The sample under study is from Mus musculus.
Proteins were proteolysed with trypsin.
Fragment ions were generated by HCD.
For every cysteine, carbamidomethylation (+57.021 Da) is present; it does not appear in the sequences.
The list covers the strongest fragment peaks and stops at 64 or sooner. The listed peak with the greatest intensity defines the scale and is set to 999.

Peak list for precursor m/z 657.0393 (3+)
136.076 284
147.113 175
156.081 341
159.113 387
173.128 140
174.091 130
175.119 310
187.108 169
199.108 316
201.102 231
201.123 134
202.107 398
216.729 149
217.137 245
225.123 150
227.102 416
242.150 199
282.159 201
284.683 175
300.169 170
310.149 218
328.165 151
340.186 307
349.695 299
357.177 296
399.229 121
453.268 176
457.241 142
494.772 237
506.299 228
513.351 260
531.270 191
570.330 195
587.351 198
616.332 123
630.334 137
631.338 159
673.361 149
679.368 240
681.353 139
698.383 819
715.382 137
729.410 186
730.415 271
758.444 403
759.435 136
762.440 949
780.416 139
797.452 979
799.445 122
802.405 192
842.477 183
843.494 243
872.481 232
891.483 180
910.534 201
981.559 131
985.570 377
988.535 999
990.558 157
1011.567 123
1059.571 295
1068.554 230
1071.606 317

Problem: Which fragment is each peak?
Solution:
136.076  immonium Y
147.113  y1
340.186  int. PEL
349.695  b6(2+)
357.177  int. DLQ
399.229  b7(2+)
453.268  int. PELL
457.241  b4
494.772  y8(2+)
570.330  b5
616.332  int. PELLY
679.368  int. PEPELL
681.353  b6-NH3
698.383  b6
762.440  y6
797.452  b7
891.483  y7
910.534  b8
988.535  y8
1059.571  y9

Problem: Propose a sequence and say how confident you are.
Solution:
#1 KNVDLQVLAPEPELLYK (99%)

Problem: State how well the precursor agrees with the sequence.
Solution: Theoretical m/z = 657.0383, thus error = +1.5 ppm.

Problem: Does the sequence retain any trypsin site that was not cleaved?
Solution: n = 1; after K1.

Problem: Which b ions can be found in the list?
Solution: b4, b5, b6, b7 and b8.